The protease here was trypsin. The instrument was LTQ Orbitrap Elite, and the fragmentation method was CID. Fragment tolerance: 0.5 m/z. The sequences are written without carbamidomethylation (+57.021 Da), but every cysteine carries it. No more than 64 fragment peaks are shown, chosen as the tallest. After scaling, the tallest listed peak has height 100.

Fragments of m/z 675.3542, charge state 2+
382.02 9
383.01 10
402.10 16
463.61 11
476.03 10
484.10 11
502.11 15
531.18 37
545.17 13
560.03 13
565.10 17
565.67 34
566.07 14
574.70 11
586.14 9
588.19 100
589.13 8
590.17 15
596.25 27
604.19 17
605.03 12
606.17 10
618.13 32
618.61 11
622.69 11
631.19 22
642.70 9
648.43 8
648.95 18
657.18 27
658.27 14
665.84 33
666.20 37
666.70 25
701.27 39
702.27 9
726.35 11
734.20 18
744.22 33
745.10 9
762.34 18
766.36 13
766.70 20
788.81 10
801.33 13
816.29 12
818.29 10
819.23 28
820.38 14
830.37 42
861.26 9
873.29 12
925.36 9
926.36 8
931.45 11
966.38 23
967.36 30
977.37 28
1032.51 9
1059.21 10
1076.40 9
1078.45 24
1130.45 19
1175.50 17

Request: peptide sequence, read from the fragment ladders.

The precursor ion at m/z 675.3542 carries charge 2+, so its neutral mass is 1348.694 Da.

For the y series, read from the C-terminus and start from water plus a proton (19.018):
y(n) 402.10: +383.08 = residues not identified by this step
y(n) 531.18: +129.08 = E
y(n) 588.19: +57.01 = G
y(n) 701.27: +113.08 = L/I
y(n) 830.37: +129.10 = E
y(n) 977.37: +147.00 = F
y(n) 1078.45: +101.08 = T
From the last y ion up to MH+: 271.25 = a mass that would fit D + R

b series, N-terminal end first, starting from the mass of a proton (1.007):
b(n) 762.34: +761.33 = residues not identified by this step
b(n) 819.23: +56.89 = G
b(n) 1076.40: +257.17 = a mass that would fit A + W, or C(+57.02) + P, or E + K/Q, or R + T
b(n) 1175.50: +99.10 = V
Difference between MH+ less water and the last b ion: 156.19 = R

The complement of y 402.10 lies 127.79 from b 1076.40: K/Q

Sequence with mass gaps: <271.25>TFELGE(K/Q)VR. L stands for leucine or isoleucine, which have the same mass.

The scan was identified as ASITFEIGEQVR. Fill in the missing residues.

271.25 = ASI (calculated 271.153)
Total: 1348.699 Da calculated, 1348.694 Da from the precursor.

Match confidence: secure
Matched peaks:
  402.10 y3
  531.18 y4
  588.19 y5
  701.27 y6
  830.37 y7
  977.37 y8
  1078.45 y9
  596.25 y10^2
  762.34 b7
  819.23 b8
  1076.40 b10
  1175.50 b11
  502.11 b5-18
  631.19 b6-18
  744.22 b7-18
  801.33 b8-18
  666.20 precursor-18^2
  589.13 y5 13C
  702.27 y6 13C
  745.10 b7-18 13C
  820.38 b8 13C